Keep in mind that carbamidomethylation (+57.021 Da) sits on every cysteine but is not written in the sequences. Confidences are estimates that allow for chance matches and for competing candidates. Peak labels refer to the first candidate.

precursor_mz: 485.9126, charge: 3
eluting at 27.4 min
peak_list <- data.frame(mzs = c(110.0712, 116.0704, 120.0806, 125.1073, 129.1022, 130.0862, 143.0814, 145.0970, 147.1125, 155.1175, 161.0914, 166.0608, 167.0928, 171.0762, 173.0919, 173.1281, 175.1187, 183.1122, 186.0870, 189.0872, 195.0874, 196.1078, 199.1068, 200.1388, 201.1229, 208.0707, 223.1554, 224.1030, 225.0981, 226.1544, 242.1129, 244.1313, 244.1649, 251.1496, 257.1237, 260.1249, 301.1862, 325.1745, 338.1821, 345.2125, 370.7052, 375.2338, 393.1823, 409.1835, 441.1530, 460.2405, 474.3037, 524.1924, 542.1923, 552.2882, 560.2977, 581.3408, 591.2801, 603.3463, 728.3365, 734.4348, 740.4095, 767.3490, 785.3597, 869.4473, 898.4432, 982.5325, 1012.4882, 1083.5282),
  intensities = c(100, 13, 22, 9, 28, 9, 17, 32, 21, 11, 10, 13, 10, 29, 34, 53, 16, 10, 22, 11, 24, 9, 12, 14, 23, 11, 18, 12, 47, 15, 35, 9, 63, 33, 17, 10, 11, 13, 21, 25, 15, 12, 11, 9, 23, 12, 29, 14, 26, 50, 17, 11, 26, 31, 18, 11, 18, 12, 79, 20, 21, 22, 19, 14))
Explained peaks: 147.11 y1; 244.16 y2; 345.21 y3; 460.24 y4; 591.28 y5; 728.34 y6; 785.36 y7; 393.18 y7^2; 898.44 y8; 1012.49 y9; 1083.53 y10; 201.12 b2; 129.10 y1-H2O; 130.09 y1-NH3; 226.15 y2-H2O; 767.35 y7-H2O; 183.11 b2-H2O; 173.13 a2; 242.11 int(STA-H2O); 257.12 int(AAN); 260.12 int(STA); 441.15 int(GHMD); 110.07 H immonium
Matches:
  LSTAANIGHMDTPK: firm
Calculated mass: 1454.7188 Da
Precursor mass error: -1.9 ppm
Intensity explained: 46%
Bond coverage: 11 of 13
Observed mass: 1454.716 Da
Residues the ladder does not order: L1-S2, T3-A4

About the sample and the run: Conditions of this sample: run type: standard. Fragmentation technique: HCD. The peptides are synthetic standards.